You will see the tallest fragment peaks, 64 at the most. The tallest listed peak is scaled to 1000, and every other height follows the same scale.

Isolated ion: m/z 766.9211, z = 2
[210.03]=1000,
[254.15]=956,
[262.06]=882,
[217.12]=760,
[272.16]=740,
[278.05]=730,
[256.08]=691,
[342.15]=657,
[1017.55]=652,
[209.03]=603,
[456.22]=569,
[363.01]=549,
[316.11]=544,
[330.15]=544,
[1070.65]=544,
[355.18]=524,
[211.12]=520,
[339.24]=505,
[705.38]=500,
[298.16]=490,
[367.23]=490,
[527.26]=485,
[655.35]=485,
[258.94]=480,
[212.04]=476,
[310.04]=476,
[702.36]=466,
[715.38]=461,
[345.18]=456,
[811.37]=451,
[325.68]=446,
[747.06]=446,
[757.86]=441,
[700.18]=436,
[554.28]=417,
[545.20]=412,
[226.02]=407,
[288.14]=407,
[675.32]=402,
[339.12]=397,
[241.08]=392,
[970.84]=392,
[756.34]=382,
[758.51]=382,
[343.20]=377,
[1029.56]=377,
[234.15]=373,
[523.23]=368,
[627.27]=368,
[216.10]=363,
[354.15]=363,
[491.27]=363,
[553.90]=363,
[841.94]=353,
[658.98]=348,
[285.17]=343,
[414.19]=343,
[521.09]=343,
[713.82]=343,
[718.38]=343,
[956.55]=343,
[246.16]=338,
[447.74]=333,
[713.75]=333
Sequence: LASLMAQLTQLESK
Match confidence: 0.90
Lower-ranked matches: -
Mods: none | Calculated mass: 1531.8280 Da | Species: Saccharomyces cerevisiae | Order taken from the database: L1-S3, L4-M5, A6-Q7, T9-E12, S13-K14
Marked peaks:
- y2-NH3, 217.12
- y2, 234.15
- b3-H2O, 254.15
- b3, 272.16
- y3-H2O, 345.18
- y6, 705.38
- b7, 715.38
- y9, 1017.55

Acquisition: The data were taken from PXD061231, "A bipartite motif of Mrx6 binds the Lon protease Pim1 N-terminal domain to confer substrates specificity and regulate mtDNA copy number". The biological material was derived from Saccharomyces cerevisiae. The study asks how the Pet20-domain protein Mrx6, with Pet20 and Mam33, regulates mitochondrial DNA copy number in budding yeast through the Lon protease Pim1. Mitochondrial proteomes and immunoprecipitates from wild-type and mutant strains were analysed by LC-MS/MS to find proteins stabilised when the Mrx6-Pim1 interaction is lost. Recorded for this sample: material: mitochondria. Proteolysis was carried out with trypsin. Recorded on impact II. Peaks come from MaxQuant's processed lists, in which most multiply charged fragments are given as 1+.